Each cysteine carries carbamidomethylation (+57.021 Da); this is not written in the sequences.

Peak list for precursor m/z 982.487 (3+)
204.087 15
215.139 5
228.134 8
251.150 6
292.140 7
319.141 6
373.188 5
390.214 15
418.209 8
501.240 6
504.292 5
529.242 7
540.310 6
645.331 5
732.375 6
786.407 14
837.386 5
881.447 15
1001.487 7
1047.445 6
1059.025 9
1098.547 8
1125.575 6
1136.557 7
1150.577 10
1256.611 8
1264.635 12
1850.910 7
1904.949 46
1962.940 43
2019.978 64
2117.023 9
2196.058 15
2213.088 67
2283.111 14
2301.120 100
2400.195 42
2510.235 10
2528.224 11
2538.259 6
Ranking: {"GFGGVQVSPPN(+0.98)ENVVVHNPSRPWWER": 0.30, "GFGGVQVSPPNEN(+0.98)VVVHNPSRPWWER": 0.25, "GFGGVQVSPPNENVVVHN(+0.98)PSRPWWER": 0.20}
Fragment matches under the best match: y19 2301.120; y16 2019.978; y15 1904.949; y20 2400.195; y18-H2O 2196.058; a5 390.214; y19-H2O 2283.111; y21++ 1264.635; y21 2528.224; y21-H2O 2510.235; y17++ 1059.025; y17 2117.023; y18-H2O++ 1098.547; int VQ 228.134; b5 418.209; y16-H2O++ 1001.487; b6-NH3 529.242; b8 732.375; b4 319.141; b7 645.331

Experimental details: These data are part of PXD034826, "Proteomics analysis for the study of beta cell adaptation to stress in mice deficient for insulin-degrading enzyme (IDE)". The analysed material came from Mus musculus. Protein digestion was performed with trypsin. Source instrument: timsTOF. The software merged each recognised isotope cluster into one peak at charge 1.